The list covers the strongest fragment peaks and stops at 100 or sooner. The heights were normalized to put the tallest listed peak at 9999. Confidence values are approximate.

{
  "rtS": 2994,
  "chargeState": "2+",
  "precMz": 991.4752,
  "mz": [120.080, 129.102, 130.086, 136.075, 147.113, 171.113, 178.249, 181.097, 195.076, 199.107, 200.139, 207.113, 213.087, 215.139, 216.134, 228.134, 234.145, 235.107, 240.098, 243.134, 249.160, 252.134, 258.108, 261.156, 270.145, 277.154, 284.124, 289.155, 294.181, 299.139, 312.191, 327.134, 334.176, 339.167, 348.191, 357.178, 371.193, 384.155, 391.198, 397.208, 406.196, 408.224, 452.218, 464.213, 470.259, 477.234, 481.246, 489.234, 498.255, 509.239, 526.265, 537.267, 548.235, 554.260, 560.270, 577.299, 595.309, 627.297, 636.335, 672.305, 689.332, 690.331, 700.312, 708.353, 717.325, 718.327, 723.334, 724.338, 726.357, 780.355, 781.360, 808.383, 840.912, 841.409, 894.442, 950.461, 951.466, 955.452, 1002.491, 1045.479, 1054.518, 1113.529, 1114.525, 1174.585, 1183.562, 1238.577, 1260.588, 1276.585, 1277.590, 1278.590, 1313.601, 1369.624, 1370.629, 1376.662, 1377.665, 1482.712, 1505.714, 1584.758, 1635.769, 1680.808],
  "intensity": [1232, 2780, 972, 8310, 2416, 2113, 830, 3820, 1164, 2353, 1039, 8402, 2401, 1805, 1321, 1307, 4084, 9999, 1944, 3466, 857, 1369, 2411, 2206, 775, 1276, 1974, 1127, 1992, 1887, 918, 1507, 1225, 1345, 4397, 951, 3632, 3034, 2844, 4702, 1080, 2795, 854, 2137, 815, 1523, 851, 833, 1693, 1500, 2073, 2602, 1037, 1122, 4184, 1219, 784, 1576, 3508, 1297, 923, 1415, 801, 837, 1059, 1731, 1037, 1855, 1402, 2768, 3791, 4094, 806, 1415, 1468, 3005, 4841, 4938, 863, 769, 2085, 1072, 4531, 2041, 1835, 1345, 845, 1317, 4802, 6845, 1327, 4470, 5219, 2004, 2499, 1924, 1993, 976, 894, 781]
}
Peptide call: ETAPTLGEEVFGDVEFNK
Conf.: 0.99
Lower-ranked matches: -
Elemental formula: C88H132N20O32
Calculated monoisotopic mass: 1980.9317 Da
Intensity explained: 29%
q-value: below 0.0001
Order not shown by the fragments: E1-A3, P4-T5, G7-E8, G12-D13
Fragment annotation: 120.080 (Imm-F) | 129.102 (y1-H2O) | 130.086 (y1-NH3) | 147.113 (y1) | 213.087 (b2-H2O) | 252.134 (int. TAP-H2O) | 261.156 (y2) | 270.145 (int. TAP) | 284.124 (b3-H2O) | 294.181 (int. PTL-H2O) | 312.191 (int. PTL) | 371.193 (int. TAPT) | 391.198 (y3-NH3) | 408.224 (y3) | 498.255 (int. PTLGE) | 537.267 (y4) | 595.309 (b6-H2O) | 627.297 (int. PTLGEE) | 636.335 (y5) | 808.383 (y7) | 840.912 (y15++) | 841.409 (y15++ M+1) | 955.452 (y8) | 1054.518 (y9) | 1183.562 (y10) | 1369.624 (y12) | 1370.629 (y12 M+1) | 1482.712 (y13) | 1680.808 (y15)

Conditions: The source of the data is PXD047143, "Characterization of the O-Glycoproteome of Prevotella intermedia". Material from Prevotella intermedia ATCC 25611 = DSM 20706 was analysed. Sample conditions: strain: ATCC 25611. Enzyme used for proteolysis: trypsin. Acquired on Orbitrap Fusion Lumos.